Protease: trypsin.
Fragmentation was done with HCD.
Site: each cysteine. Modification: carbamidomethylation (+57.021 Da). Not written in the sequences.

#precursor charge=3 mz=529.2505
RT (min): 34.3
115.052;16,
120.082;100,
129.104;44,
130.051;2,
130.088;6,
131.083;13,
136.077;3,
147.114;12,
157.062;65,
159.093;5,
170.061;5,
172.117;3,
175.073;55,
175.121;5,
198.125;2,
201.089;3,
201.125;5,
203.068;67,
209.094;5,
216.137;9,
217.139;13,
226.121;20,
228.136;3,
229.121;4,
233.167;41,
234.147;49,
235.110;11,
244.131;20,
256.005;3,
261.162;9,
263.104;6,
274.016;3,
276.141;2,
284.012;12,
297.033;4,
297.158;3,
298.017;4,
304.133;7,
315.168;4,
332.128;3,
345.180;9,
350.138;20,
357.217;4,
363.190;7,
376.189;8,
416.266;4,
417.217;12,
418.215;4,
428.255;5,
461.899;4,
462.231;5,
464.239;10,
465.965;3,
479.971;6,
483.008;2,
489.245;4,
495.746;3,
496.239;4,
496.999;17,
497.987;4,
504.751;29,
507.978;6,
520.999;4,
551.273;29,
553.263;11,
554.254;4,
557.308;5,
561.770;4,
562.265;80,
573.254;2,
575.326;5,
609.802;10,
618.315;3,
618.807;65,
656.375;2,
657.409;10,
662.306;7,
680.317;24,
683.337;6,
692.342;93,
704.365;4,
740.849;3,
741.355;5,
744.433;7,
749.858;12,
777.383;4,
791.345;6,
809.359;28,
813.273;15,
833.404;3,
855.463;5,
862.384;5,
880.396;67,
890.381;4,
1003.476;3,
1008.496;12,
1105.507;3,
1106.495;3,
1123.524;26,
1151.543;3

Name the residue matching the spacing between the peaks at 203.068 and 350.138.
The gap amounts to 147.070; the matching residue is phenylalanine (F) at residue mass 147.068.

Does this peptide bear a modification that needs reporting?
Yes, the following: deamidation on Q12.

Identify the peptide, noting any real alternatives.
SDFIDKAEESTQ(+0.98)SK
Probability: 99%

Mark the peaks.
120.082 -> immonium F, 129.104 -> y1-H2O, 130.088 -> y1-NH3, 147.114 -> y1, 175.073 -> a2, 201.089 -> internal AE, 201.125 -> internal ID-CO, 203.068 -> b2, 216.137 -> y2-H2O, 229.121 -> internal ID, 233.167 -> internal FI-CO, 234.147 -> y2, 235.110 -> internal DF-CO, 244.131 -> internal DK, 261.162 -> internal FI, 263.104 -> internal DF, 276.141 -> y5²⁺, 315.168 -> internal DKA, 332.128 -> b3-H2O, 345.180 -> y3-H2O, 350.138 -> b3, 357.217 -> internal IDK, 363.190 -> y3, 376.189 -> internal DFI, 428.255 -> internal IDKA, 461.899 -> y12³⁺, 462.231 -> y12³⁺+i, 464.239 -> y4, 495.746 -> y9-H2O²⁺, 496.239 -> y9-NH3²⁺, 504.751 -> y9²⁺, 551.273 -> y5, 553.263 -> y10-H2O²⁺, 562.265 -> y10²⁺, 609.802 -> y11-H2O²⁺, 618.807 -> y11²⁺, 662.306 -> y6-H2O, 680.317 -> y6, 683.337 -> y12-H2O²⁺, 692.342 -> y12²⁺, 740.849 -> y13-H2O²⁺, 741.355 -> y13-H2O²⁺+i, 749.858 -> y13²⁺, 777.383 -> b7, 791.345 -> y7-H2O, 809.359 -> y7, 862.384 -> y8-H2O, 880.396 -> y8, 1008.496 -> y9, 1105.507 -> y10-H2O, 1106.495 -> y10-NH3, 1123.524 -> y10